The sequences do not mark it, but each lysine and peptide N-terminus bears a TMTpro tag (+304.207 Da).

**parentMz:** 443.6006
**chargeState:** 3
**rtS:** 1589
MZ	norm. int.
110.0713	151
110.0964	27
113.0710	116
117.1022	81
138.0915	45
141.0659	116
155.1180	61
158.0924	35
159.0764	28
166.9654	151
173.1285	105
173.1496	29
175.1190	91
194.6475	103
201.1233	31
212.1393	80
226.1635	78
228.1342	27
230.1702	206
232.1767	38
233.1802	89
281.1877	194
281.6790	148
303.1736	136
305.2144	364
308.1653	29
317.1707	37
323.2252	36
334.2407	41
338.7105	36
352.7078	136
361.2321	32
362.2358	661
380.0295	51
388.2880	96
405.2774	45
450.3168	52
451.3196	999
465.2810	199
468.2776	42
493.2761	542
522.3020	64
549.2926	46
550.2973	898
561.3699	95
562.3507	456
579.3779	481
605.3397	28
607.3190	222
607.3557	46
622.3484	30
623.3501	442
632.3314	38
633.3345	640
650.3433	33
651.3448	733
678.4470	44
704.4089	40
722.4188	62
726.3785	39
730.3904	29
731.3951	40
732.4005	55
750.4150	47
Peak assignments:
| m/z | ion |
|---|---|
| 451.32 | y1 |
| 226.16 | y1++ |
| 579.38 | y2 |
| 678.45 | y3 |
| 362.24 | b1 |
| 493.28 | b2 |
| 550.30 | b3 |
| 651.34 | b4 |
| 750.42 | b5 |
| 561.37 | y2-H2O |
| 562.35 | y2-NH3 |
| 281.68 | y2-NH3++ |
| 633.33 | b4-H2O |
| 732.40 | b5-H2O |
| 334.24 | a1 |
| 465.28 | a2 |
| 522.30 | a3 |
| 623.35 | a4 |
| 722.42 | a5 |
| 141.07 | int(GT-H2O) |
| 159.08 | int(GT) |
| 173.13 | int(TV-CO) |
| 201.12 | int(TV) |
| 228.13 | int(VQ) |
| 305.21 | tag ion |
Shortlist: {"GMGTVQK": 0.99}
Modified residues: only the fixed ones; Formula: C45[13C]14H103N11[15N]4O16S; Monoisotopic mass: 1327.7779 Da; Error: +1.6 ppm; Share of listed intensity explained: 72%; From protein: Large ribosomal subunit protein eL21 (RPL21, P46778); Protein's organism: Homo sapiens; Neutral mass: 1327.780 Da; Order taken from the database: none

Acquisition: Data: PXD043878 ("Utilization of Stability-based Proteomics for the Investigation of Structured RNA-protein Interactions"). The sample was prepared from Homo sapiens. Sample details: strain: LNCaP; material: nuclear lysate. Digestion protease: trypsin. Acquisition: HCD on Orbitrap Exploris 480.